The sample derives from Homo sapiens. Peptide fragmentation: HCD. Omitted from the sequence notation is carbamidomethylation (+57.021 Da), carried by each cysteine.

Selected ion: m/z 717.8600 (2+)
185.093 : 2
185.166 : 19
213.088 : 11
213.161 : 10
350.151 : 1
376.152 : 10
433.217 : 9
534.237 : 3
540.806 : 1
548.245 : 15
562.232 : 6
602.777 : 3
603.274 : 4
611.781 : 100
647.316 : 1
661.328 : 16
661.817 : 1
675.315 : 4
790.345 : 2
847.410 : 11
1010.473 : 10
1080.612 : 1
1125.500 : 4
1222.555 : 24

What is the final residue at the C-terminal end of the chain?
That is arginine (R).

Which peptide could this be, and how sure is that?
LVPDYWIDGSNR
Assignment confidence: high

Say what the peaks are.
y4 at 433.22, y5 at 548.25, y6 at 661.33, y7 at 847.41, y8 at 1010.47, y9 at 1125.50, y10 at 1222.56, y10++ at 611.78, b2 at 213.16, y10-H2O++ at 602.78, a2 at 185.17, internal-PD-CO at 185.09, internal-PD at 213.09, internal-YW at 350.15, internal-PDY at 376.15, internal-PDYW at 562.23, internal-PDYWI at 675.32, internal-PDYWID at 790.35, y10-H2O++ 13C at 603.27

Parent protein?
Calcium/calmodulin-dependent protein kinase type IV (CAMK4, Q16566), residues 28 to 39.

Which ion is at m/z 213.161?
The signal at m/z 213.161 corresponds to b2, namely the first 2 residues (LV), charge 1+.